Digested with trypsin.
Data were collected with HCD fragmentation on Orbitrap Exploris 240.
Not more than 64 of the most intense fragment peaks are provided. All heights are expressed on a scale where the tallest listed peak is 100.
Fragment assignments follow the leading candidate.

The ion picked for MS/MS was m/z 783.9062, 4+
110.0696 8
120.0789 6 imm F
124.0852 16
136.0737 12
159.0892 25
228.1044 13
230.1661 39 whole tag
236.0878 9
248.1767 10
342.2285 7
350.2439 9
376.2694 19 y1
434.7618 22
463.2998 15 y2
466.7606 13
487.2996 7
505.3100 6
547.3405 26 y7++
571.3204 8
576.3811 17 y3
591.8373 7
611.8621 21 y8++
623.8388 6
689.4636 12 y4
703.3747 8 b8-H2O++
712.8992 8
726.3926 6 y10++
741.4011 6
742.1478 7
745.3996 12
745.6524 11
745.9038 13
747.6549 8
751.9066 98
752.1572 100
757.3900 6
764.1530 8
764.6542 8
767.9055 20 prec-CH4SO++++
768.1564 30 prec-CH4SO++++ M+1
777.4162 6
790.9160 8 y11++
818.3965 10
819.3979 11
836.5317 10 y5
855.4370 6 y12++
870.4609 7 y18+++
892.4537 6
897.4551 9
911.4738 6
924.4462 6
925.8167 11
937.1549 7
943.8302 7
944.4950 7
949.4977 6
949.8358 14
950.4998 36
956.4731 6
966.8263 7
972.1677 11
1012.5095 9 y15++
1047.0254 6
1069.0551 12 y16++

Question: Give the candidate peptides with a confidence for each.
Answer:
1) (tmt)-M(ox)M(ox)K(tmt)DISNLEENDETRFILSK(tmt) (prob. 99%)

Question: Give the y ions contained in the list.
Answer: y1, y2, y3, y4, y5, y7, y8, y10, y11, y12, y15, y16 and y18.

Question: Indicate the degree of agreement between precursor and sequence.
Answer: -15.8 ppm, based on a calculated m/z of 783.9186.